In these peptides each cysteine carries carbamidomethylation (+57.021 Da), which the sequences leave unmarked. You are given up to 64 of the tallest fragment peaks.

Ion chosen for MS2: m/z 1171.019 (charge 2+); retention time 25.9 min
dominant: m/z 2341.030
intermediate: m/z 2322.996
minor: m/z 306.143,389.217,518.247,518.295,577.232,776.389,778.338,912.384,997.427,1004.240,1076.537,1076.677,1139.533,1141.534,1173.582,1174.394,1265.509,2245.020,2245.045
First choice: LYAAVGSNSNVGENGM(ox)ENEVDR
Confidence in the match: probable, 90%
Backbone bonds with an ion: 6 of 21
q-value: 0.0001
Protein match: L-sorbosone dehydrogenase (CCNA_00817, A0A0H3C4N5)
Position in protein: 220-241
Taxon: Caulobacter vibrioides
Precursor neutral mass: 2340.023 Da
Residues the ladder does not order: L1-A3, A4-V5, G6-N8, S9-V11, G12-N18, V20-R22
Fragment annotation: [(389.217, "y(3)"), (518.247, "y(4)"), (1265.509, "y(11)"), (912.384, "y(17)(2+)"), (997.427, "y(19)(2+)"), (518.295, "b(5)"), (776.389, "b(8)"), (1076.537, "b(11)"), (2341.030, "prec")]

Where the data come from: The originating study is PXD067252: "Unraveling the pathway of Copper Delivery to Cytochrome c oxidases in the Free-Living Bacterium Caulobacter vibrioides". Material from Caulobacter vibrioides NA1000 was analysed. The sample: strain: NA1000; material: whole cells. The digesting enzyme was trypsin. For these measurements the instrument was timsTOF Pro.